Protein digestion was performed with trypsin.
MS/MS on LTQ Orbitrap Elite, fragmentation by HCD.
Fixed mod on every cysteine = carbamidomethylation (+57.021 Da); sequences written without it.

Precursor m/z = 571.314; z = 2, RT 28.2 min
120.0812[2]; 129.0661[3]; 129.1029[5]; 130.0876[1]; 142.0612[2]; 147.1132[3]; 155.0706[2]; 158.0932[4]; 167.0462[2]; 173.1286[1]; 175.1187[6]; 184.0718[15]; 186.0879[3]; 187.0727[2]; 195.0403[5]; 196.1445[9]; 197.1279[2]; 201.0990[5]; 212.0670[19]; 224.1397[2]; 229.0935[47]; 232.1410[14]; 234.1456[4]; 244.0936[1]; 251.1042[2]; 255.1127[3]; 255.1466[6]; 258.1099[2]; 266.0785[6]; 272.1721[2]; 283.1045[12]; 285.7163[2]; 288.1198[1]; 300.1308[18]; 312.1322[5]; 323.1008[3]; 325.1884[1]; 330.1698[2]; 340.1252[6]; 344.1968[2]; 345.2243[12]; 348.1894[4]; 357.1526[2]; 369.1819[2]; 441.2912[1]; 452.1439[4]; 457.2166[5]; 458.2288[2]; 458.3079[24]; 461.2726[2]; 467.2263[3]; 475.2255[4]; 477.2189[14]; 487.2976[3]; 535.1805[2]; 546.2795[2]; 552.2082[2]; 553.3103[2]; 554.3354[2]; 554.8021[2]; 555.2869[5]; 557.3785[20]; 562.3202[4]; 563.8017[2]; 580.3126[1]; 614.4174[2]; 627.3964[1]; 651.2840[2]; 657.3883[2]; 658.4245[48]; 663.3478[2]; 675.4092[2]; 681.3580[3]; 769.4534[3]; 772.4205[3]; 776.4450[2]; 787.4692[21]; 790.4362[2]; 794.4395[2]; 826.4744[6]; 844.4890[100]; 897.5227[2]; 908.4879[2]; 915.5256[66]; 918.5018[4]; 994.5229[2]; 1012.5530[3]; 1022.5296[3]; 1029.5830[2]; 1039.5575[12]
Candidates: none found